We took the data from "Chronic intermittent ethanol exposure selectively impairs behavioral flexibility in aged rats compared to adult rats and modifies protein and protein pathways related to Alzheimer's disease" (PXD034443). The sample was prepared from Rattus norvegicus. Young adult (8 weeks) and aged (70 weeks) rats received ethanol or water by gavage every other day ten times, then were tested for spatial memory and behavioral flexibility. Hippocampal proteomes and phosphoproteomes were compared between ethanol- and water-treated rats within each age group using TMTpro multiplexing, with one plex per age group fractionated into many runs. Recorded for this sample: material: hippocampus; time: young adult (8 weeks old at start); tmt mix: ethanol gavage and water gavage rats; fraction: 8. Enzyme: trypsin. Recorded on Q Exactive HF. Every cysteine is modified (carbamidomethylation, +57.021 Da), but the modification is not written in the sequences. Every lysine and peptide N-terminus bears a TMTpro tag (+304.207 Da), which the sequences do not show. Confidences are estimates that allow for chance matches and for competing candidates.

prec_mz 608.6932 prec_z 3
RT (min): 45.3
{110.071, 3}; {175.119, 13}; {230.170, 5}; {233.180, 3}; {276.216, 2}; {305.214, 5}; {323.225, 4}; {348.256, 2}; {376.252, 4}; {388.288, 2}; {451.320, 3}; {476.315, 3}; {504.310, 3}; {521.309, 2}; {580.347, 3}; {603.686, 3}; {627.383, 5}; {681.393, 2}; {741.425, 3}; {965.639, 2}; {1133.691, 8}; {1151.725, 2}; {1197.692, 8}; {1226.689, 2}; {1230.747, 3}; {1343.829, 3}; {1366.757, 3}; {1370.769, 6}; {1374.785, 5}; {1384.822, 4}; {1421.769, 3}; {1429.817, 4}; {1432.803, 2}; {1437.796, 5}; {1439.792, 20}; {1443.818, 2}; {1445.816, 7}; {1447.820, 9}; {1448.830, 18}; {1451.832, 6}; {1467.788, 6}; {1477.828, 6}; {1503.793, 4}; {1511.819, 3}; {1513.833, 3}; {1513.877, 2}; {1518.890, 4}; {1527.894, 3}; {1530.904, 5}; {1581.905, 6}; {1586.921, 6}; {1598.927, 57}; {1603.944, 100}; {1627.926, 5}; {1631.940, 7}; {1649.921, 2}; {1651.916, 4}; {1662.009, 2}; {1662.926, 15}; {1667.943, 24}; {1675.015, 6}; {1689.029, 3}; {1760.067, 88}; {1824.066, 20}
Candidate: AQM[+15.9949]KNPILER
P(correct): 0.90
Formula: C67[13C]14H140N18[15N]4O22S | Theoretical neutral mass: 1823.0584 Da | Precursor error: -0.4 ppm | Bonds covered: 5 of 9 | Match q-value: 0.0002 | Protein match: Syntaxin-binding protein 1 (Stxbp1, P61765) | Precursor neutral mass: 1823.058 Da
Annotated peaks:
{110.071, 3} n/a; {175.119, 13} y1; {230.170, 5} n/a; {233.180, 3} n/a; {276.216, 2} n/a; {305.214, 5} cleaved tag; {323.225, 4} n/a; {348.256, 2} a1; {376.252, 4} b1; {388.288, 2} n/a; {451.320, 3} n/a; {476.315, 3} a2; {504.310, 3} b2; {521.309, 2} n/a; {580.347, 3} n/a; {603.686, 3} n/a; {627.383, 5} y5; {681.393, 2} n/a; {741.425, 3} y6; {965.639, 2} n/a; {1133.691, 8} b5-CH4SO; {1151.725, 2} n/a; {1197.692, 8} b5; {1226.689, 2} n/a; {1230.747, 3} b6-CH4SO; {1343.829, 3} b7-CH4SO; {1366.757, 3} n/a; {1370.769, 6} n/a; {1374.785, 5} n/a; {1384.822, 4} y9-CH4SO; {1421.769, 3} n/a; {1429.817, 4} n/a; {1432.803, 2} n/a; {1437.796, 5} n/a; {1439.792, 20} n/a; {1443.818, 2} n/a; {1445.816, 7} n/a; {1447.820, 9} n/a; {1448.830, 18} y9; {1451.832, 6} n/a; {1467.788, 6} n/a; {1477.828, 6} n/a; {1503.793, 4} n/a; {1511.819, 3} n/a; {1513.833, 3} n/a; {1513.877, 2} n/a; {1518.890, 4} n/a; {1527.894, 3} n/a; {1530.904, 5} n/a; {1581.905, 6} n/a; {1586.921, 6} n/a; {1598.927, 57} n/a; {1603.944, 100} n/a; {1627.926, 5} n/a; {1631.940, 7} b9-H2O; {1649.921, 2} n/a; {1651.916, 4} n/a; {1662.009, 2} n/a; {1662.926, 15} n/a; {1667.943, 24} n/a; {1675.015, 6} n/a; {1689.029, 3} n/a; {1760.067, 88} n/a; {1824.066, 20} precursor